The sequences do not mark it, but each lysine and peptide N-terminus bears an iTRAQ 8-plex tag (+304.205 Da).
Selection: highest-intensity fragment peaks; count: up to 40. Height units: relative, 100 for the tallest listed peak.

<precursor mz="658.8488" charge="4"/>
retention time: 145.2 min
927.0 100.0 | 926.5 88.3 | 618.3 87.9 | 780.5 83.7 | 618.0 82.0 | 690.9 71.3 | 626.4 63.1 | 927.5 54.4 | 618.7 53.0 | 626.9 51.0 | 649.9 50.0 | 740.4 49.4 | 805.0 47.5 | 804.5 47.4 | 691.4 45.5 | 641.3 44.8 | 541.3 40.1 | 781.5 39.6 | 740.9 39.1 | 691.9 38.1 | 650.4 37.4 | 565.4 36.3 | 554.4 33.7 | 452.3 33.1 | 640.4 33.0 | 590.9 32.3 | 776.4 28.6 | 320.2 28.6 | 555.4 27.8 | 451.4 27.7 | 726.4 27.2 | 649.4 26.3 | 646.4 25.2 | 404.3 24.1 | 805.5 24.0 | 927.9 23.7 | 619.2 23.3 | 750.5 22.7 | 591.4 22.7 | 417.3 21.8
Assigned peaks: y1 451.4 | y3^2 320.2 | y4 776.4 | y5^2 417.3 | y10^2 690.9 | y11^2 740.4 | y12^2 804.5 | y14^2 926.5 | y14^3 618.3 | b1 452.3 | b2 565.4 | b4 780.5 | b10^2 726.4 | y9-H2O^2 646.4 | b4 13C 781.5
Proposed peptide: FLSQPFQVAEVFTGHMGK isolated at M+1 - 0.80
Measured neutral mass: 2631.366 Da (M+1 peak)

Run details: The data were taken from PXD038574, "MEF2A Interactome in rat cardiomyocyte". Taxon: Rattus norvegicus. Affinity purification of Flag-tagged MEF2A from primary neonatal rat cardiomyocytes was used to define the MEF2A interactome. Recorded for this sample: strain: Sprague Dawley; material: primary neonatal cardiomyocytes; treatment: anti-Flag immunoprecipitation; medium: DMEM/F12 with 10% fetal bovine serum; mixed conditions: 3 Flag-MEF2A transfected and 3 non-transfected control IPs. enzyme=trypsin. Instrument: Orbitrap Fusion, CID. Low-resolution MS/MS; allow 0.5 m/z on fragment masses.